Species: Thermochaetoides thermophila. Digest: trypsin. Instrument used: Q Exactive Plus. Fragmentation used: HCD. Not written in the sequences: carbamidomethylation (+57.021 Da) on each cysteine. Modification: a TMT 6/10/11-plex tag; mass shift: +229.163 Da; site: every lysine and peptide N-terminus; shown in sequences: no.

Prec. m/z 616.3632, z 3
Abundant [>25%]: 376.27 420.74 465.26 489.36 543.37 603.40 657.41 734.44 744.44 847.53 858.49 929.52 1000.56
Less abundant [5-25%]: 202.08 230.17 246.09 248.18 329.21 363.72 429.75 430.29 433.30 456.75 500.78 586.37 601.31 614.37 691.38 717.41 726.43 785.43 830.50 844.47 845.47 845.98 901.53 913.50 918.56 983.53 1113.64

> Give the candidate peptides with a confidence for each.
VTLNSNAALMNIK, 99%

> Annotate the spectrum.
202.08	internal NS
230.17	tag ion
246.09	internal MN
376.27	y1
430.29	b2
489.36	y2
543.37	b3
586.37	y3-NH3
603.40	y3
657.41	b4
717.41	y4-NH3
726.43	b5-H2O
734.44	y4
744.44	b5
830.50	y5-NH3
847.53	y5
858.49	b6
901.53	y6-NH3
918.56	y6
929.52	b7
983.53	b8-NH3
1000.56	b8
1113.64	b9

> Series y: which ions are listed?
y1, y2, y3, y4, y5 and y6.

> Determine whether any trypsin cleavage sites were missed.
No.

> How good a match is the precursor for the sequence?
-4.0 ppm, based on a calculated m/z of 616.3657.

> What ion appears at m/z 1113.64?
The ion b9 accounts for m/z 1113.64: the first 9 residues (VTLNSNAAL), charge 1+.